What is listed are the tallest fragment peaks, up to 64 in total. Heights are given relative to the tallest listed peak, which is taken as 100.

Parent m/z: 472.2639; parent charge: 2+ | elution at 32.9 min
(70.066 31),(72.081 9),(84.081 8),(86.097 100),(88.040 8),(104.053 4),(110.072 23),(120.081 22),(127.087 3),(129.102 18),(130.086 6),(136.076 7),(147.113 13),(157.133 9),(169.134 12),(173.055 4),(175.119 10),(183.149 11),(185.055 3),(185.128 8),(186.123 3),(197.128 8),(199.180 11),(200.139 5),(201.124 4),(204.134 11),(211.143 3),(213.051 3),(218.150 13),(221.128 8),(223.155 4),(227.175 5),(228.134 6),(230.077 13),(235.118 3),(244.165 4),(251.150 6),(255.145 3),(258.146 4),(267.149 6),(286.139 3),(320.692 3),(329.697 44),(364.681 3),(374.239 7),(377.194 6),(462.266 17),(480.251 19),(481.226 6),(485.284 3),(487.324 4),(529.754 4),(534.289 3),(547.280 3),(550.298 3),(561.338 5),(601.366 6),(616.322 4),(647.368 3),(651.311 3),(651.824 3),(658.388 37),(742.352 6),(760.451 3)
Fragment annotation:
y(1) 147.11
y(2) 204.13
y(4) 374.24
y(5) 487.32
y(5)²⁺ 244.17
y(6) 601.37
b(2) 230.08
y(1)-H2O 129.10
y(1)-NH3 130.09
y(2)-H2O 186.12
b(2)-NH3 213.05
a(1) 88.04
internal-GIG 228.13
K-NH3 immonium 84.08
L/I immonium 86.10
Putative peptide: DNLNIGIGK (very likely)
Modifications: none | Mass error: -0.2 ppm | Explained intensity: 34% | Backbone bonds with an ion: 6 of 8 | Protein's organism: Psylliodes chrysocephalus

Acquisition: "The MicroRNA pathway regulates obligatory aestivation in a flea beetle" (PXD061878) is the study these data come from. Species of origin: Psylliodes chrysocephalus. Conditions of this sample: material: whole body, adult females (pool of 4). The protease used was trypsin. Fragmentation: HCD; instrument: Q Exactive.